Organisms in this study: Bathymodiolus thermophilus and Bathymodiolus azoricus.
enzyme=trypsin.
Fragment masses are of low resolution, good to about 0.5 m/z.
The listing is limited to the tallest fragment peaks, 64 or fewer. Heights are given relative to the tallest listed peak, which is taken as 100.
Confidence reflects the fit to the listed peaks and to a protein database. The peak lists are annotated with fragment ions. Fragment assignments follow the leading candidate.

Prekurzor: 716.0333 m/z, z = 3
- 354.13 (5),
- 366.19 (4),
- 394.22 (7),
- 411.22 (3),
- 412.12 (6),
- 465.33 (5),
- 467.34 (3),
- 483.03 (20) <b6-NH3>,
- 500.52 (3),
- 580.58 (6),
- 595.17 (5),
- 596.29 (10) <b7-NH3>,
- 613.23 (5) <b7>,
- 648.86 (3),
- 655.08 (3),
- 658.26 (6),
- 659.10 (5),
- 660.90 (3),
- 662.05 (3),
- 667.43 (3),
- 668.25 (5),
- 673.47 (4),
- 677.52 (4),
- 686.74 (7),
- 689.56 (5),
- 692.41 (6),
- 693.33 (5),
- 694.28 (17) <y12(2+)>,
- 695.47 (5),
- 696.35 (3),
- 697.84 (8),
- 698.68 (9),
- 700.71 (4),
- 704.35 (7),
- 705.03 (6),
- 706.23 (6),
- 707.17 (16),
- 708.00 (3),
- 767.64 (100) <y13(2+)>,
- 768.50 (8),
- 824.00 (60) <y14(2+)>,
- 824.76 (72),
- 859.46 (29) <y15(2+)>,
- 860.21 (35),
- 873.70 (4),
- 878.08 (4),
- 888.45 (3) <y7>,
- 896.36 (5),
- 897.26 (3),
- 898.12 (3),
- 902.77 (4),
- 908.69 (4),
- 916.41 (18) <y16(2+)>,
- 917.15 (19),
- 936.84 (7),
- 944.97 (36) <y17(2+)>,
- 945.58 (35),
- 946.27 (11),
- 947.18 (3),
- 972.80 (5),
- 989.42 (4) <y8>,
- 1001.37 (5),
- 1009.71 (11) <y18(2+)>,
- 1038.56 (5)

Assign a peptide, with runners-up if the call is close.
AGEGNALFNIGLTYYETGKK
Probability: 99%

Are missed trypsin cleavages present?
Cleavage was missed after K19, for a total of 1.